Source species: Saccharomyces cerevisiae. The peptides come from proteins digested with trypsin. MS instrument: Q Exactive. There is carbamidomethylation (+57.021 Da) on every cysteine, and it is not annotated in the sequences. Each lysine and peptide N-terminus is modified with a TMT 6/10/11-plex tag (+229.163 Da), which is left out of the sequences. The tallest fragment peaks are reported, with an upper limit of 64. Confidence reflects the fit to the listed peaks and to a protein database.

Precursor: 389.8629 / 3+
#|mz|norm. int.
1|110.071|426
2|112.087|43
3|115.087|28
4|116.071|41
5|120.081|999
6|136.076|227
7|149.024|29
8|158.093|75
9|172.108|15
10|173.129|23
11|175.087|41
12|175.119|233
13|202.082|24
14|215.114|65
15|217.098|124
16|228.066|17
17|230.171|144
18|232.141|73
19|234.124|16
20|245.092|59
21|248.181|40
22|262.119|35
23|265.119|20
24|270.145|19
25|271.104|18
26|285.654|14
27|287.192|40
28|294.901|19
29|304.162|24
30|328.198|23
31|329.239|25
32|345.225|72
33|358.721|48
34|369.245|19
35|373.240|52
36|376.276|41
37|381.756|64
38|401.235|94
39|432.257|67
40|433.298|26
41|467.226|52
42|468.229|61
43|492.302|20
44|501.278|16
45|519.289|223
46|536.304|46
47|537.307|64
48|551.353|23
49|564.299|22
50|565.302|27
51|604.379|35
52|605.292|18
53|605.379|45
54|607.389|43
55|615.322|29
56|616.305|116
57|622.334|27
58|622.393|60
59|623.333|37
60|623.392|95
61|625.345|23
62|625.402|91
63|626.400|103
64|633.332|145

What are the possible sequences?
GNYHYER
Est. probability: 95%

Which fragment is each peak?
* 110.071 = immonium H
* 112.087 = immonium R-NH3
* 136.076 = immonium Y
* 158.093 = y1-NH3
* 175.119 = y1
* 230.171 = cleaved tag
* 287.192 = b1
* 304.162 = y2
* 373.240 = a2
* 401.235 = b2
* 467.226 = y3
* 536.304 = a3
* 564.299 = b3